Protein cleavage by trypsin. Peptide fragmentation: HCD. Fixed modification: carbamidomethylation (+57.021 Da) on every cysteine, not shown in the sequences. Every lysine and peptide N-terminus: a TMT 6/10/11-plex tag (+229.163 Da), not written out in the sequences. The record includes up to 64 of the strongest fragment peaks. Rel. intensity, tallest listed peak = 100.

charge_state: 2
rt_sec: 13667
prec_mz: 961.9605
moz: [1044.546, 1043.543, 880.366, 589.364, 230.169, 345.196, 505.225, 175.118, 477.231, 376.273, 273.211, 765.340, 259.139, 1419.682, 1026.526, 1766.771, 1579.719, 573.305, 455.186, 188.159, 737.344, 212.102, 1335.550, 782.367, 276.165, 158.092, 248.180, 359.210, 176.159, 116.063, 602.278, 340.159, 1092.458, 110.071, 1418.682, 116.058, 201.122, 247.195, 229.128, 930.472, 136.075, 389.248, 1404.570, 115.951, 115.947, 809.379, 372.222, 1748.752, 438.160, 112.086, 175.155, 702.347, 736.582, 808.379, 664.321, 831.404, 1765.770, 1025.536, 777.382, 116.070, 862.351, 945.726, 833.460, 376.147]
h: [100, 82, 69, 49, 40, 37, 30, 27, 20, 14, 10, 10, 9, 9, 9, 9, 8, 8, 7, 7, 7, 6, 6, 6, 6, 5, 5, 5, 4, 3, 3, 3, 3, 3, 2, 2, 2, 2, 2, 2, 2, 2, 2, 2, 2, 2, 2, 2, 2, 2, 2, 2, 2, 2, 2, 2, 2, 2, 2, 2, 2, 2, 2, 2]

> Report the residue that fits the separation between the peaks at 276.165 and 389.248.
Gap of 113.083 observed, consistent with residue mass 113.084 for leucine or isoleucine (L/I).

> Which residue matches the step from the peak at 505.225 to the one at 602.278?
The residue mass of proline (P) is 97.053, which matches the gap of 97.053.

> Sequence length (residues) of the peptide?
A total of 14 residues.

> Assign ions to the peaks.
175.118 is y1+ +R, 276.165 is y2+ +T, 389.248 is y3+ +L, 589.364 is y5+ +SL, 1043.543 is y9+, 1418.682 is y12+ +PYD, 345.196 is b1+ +D, 505.225 is b2+ +C, 602.278 is b3+ +P, 765.340 is b4+ +Y, 880.366 is b5+ +D, 158.092 is y1-NH3+, 259.139 is y2-NH3+, 372.222 is y3-NH3+, 1025.536 is y9-H2O+, 862.351 is b5-H2O+, 477.231 is a2+, 737.344 is a4+, 201.122 is internal SL, 212.102 is internal PN, 340.159 is internal PNQ, 376.147 is internal PYD, 455.186 is internal DPNQ, 112.086 is imm(R-NH3), 136.075 is imm(Y), 230.169 is cleaved tag, 1044.546 is y9+ isotope

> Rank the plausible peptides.
DCPYDPNQDSLLTR (confidence 99%)